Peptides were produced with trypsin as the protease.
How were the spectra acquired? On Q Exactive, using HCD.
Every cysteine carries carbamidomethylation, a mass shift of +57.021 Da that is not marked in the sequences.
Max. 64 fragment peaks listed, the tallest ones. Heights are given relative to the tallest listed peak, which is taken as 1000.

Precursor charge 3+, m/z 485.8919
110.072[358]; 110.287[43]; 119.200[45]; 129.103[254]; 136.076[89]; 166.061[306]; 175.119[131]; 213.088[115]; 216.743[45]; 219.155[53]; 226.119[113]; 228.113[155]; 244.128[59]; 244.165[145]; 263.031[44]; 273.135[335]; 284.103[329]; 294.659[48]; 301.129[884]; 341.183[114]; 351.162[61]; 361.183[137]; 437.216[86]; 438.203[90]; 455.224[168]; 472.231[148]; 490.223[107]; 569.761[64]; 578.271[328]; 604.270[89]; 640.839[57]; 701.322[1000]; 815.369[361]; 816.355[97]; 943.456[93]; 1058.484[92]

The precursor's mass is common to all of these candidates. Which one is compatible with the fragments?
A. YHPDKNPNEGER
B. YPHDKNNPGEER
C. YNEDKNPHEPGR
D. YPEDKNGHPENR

It is A, YHPDKNPNEGER.

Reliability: very high, 99%
Fragment matches:
- 110.072: immonium H
- 136.076: immonium Y
- 175.119: y1
- 213.088: int PD
- 244.128: int DK
- 273.135: a2
- 301.129: b2
- 341.183: int PDK
- 351.162: y6(2+)
- 361.183: y3
- 455.224: int PDKN
- 472.231: y8(2+)
- 490.223: y4
- 569.761: y10-NH3(2+)
- 578.271: y10(2+)
- 604.270: y5
- 701.322: y6
- 815.369: y7
- 943.456: y8
- 1058.484: y9